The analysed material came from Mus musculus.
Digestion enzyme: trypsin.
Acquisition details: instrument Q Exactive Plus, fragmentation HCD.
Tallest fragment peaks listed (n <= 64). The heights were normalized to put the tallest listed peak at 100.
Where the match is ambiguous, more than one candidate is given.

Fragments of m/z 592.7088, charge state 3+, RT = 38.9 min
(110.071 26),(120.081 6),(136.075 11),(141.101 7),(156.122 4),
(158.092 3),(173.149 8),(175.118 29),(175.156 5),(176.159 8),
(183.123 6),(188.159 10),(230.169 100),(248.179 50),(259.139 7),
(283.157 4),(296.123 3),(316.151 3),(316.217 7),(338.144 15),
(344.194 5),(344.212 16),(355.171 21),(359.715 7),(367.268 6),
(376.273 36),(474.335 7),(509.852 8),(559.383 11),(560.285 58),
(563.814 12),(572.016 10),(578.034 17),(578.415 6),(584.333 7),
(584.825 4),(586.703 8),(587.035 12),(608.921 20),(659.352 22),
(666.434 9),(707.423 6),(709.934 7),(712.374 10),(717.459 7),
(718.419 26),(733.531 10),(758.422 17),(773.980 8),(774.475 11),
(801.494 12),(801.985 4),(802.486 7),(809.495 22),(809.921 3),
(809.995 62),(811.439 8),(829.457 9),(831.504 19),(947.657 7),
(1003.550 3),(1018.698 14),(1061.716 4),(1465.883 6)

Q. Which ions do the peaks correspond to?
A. 376.27 y1 +K(+229.16); 733.53 y2 +K(+229.16); 367.27 y2^2; 947.66 y4 +TL; 474.34 y4^2; 1018.70 y5 +A; 509.85 y5^2; 559.38 y6^2 +V; 608.92 y7^2 +V; 666.43 y8^2 +D; 344.21 b1 +(+229.16)-N; 560.29 b3 +TD; 659.35 b4 +V; 758.42 b5 +V; 829.46 b6 +A; 811.44 b6-H2O; 316.22 a1; 586.70 precursor-H2O^3; 587.04 precursor-NH3^3; 316.15 TDV internal; 230.17 cleaved tag

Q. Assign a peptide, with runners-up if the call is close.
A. {"(+229.16)-NTDVVATLK(+229.16)K(+229.16)": "99%"}

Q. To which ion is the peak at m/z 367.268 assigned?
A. The peak at m/z 367.268 is assigned to y2^2, which represents the last 2 residues (KK), charge 2+.

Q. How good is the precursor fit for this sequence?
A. The m/z calculates to 592.7114, so the error is -4.5 ppm.